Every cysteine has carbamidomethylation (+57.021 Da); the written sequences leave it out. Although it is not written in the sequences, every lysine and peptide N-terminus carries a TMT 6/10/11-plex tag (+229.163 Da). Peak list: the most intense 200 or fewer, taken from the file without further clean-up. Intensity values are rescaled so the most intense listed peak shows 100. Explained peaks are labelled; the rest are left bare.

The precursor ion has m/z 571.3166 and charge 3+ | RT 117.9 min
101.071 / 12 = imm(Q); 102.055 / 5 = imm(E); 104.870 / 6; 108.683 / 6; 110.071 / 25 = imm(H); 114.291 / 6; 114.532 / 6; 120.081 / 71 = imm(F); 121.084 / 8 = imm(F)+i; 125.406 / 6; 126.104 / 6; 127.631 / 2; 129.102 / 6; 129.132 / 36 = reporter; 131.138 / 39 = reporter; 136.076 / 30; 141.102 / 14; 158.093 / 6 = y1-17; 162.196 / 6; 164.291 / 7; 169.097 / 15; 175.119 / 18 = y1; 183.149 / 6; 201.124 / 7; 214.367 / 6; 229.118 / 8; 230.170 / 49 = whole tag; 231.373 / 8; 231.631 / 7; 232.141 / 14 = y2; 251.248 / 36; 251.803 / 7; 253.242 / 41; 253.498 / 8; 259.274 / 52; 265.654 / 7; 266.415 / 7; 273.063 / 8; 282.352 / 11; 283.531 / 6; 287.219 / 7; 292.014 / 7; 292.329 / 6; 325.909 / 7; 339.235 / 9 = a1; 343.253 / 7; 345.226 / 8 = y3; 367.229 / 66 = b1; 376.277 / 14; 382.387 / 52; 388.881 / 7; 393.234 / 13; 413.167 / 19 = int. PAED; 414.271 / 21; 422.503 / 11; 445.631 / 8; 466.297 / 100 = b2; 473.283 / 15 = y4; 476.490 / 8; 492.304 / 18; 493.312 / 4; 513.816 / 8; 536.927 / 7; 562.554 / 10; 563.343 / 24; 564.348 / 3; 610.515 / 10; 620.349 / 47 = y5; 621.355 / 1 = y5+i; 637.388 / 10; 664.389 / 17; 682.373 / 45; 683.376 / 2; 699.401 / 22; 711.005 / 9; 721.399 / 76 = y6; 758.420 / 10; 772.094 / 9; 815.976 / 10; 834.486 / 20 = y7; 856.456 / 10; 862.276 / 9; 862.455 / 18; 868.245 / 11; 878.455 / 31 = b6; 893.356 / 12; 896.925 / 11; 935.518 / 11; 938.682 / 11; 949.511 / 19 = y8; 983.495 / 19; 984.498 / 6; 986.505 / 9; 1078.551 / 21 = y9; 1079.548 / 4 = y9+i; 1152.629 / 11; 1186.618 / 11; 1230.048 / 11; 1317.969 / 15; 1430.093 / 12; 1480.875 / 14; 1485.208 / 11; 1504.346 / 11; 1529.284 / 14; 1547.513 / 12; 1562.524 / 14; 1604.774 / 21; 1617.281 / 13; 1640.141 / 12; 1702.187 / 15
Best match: HVPAEDITFQLGR
Match probability: 0.99
Mods: only the fixed ones
Formula: C74[13C]4H123N20[15N]O22
Mass error: +1.4 ppm
Share of listed intensity explained: 41%
Taxon: Mytilus galloprovincialis
Measured neutral mass: 1710.928 Da

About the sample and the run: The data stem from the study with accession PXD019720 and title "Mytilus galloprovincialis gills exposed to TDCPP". The sample was sourced from Mytilus galloprovincialis. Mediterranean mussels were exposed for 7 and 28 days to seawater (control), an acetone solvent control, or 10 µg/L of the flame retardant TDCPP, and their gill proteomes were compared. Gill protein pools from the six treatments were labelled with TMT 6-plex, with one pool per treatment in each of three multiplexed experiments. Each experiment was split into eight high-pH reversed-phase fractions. Sample conditions: run type: fraction series; material: gills; mixed conditions: control, solvent control (acetone) and TDCPP 10 µg/L at 7 and 28 days; extract: high pH reversed-phase peptide fraction; fraction: fraction 4. The proteins underwent trypsin digestion. Acquisition instrument: LTQ Orbitrap Elite.